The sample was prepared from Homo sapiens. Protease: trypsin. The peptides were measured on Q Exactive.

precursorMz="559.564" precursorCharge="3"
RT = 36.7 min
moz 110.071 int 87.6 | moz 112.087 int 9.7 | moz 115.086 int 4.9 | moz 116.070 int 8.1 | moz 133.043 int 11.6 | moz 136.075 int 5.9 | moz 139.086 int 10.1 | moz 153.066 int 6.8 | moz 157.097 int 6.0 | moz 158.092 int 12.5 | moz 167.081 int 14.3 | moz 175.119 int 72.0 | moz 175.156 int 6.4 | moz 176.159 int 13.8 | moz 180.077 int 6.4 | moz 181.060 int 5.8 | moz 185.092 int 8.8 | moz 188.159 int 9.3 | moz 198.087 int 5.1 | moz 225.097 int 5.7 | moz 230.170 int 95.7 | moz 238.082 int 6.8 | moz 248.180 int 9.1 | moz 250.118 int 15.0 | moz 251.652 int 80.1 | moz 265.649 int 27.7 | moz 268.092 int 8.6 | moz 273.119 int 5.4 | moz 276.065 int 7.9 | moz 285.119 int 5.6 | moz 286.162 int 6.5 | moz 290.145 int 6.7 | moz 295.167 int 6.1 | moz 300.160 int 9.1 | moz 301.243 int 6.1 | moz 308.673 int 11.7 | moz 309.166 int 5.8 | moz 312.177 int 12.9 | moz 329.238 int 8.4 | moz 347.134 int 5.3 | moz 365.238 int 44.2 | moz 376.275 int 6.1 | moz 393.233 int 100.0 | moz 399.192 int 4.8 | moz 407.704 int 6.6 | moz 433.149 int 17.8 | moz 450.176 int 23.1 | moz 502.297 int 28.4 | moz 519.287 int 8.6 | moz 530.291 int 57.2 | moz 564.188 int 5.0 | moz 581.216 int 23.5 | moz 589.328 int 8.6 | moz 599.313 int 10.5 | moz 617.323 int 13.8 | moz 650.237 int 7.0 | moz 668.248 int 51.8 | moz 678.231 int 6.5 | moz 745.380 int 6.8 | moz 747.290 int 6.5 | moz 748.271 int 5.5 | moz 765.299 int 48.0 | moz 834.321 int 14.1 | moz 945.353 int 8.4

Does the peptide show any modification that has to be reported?
Yes - a TMT 6/10/11-plex tag on the N-terminus, phosphorylation on S5 and carbamidomethylation on C9.

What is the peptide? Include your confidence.
#1 [TMT6plex]-YHSQS[Phospho]PSMC[Carbamidomethyl]DR - confident, 99%

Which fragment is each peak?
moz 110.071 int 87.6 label H immonium | moz 112.087 int 9.7 label R-NH3 immonium | moz 115.086 int 4.9 label ? | moz 116.070 int 8.1 label ? | moz 133.043 int 11.6 label C(cam) immonium | moz 136.075 int 5.9 label Y immonium | moz 139.086 int 10.1 label ? | moz 153.066 int 6.8 label ? | moz 157.097 int 6.0 label int. PS-CO | moz 158.092 int 12.5 label y1-NH3 | moz 167.081 int 14.3 label int. PS-H2O | moz 175.119 int 72.0 label y1 | moz 175.156 int 6.4 label ? | moz 176.159 int 13.8 label ? | moz 180.077 int 6.4 label ? | moz 181.060 int 5.8 label ? | moz 185.092 int 8.8 label int. PS | moz 188.159 int 9.3 label ? | moz 198.087 int 5.1 label ? | moz 225.097 int 5.7 label int. HS | moz 230.170 int 95.7 label cleaved tag | moz 238.082 int 6.8 label ? | moz 248.180 int 9.1 label ? | moz 250.118 int 15.0 label ? | moz 251.652 int 80.1 label ? | moz 265.649 int 27.7 label b2^2+ | moz 268.092 int 8.6 label ? | moz 273.119 int 5.4 label y2-NH3 | moz 276.065 int 7.9 label int. C[Carbamidomethyl]D | moz 285.119 int 5.6 label ? | moz 286.162 int 6.5 label ? | moz 290.145 int 6.7 label y2 | moz 295.167 int 6.1 label ? | moz 300.160 int 9.1 label b3-H2O^2+ | moz 301.243 int 6.1 label ? | moz 308.673 int 11.7 label ? | moz 309.166 int 5.8 label b3^2+ | moz 312.177 int 12.9 label ? | moz 329.238 int 8.4 label ? | moz 347.134 int 5.3 label ? | moz 365.238 int 44.2 label a1 | moz 376.275 int 6.1 label ? | moz 393.233 int 100.0 label b1 | moz 399.192 int 4.8 label ? | moz 407.704 int 6.6 label b5-H3PO4^2+ | moz 433.149 int 17.8 label y3-NH3 | moz 450.176 int 23.1 label y3 | moz 502.297 int 28.4 label a2 | moz 519.287 int 8.6 label ? | moz 530.291 int 57.2 label b2 | moz 564.188 int 5.0 label y4-NH3 | moz 581.216 int 23.5 label y4 | moz 589.328 int 8.6 label a3 | moz 599.313 int 10.5 label b3-H2O | moz 617.323 int 13.8 label b3 | moz 650.237 int 7.0 label y5-H2O | moz 668.248 int 51.8 label y5 | moz 678.231 int 6.5 label ? | moz 745.380 int 6.8 label b4 | moz 747.290 int 6.5 label y6-H2O | moz 748.271 int 5.5 label y6-NH3 | moz 765.299 int 48.0 label y6 | moz 834.321 int 14.1 label y7-H3PO4 | moz 945.353 int 8.4 label ?